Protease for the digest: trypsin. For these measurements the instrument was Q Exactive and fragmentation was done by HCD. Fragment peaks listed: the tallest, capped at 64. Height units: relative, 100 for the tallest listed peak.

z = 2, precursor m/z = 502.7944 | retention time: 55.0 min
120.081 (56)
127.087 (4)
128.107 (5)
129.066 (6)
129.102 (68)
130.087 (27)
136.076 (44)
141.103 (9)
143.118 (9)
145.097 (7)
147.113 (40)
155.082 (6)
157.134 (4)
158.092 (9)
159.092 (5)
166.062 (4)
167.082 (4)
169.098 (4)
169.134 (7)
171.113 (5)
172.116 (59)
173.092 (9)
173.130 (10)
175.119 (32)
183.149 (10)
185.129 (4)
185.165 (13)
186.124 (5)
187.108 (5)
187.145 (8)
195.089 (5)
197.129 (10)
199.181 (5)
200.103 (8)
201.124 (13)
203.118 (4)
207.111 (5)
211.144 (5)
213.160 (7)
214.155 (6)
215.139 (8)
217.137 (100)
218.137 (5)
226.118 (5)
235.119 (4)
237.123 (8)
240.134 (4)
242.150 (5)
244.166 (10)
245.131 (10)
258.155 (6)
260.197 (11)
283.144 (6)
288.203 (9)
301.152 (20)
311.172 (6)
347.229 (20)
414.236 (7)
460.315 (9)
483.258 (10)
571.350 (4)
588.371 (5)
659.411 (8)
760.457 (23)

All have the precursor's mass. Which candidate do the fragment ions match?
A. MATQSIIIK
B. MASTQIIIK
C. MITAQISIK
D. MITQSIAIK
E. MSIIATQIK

Selected: C, MITAQISIK. Matched b and y fragment ions: 2 for A, 2 for B, 8 for C, 5 for D and 2 for E.

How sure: confident, 99%
Ions assigned: 129.102 [y1-H2O] | 130.087 [y1-NH3] | 147.113 [y1] | 217.137 [a2] | 245.131 [b2] | 260.197 [y2] | 301.152 [internal TAQ] | 347.229 [y3] | 414.236 [internal ITAQ] | 460.315 [y4] | 571.350 [y5-NH3] | 588.371 [y5] | 659.411 [y6] | 760.457 [y7]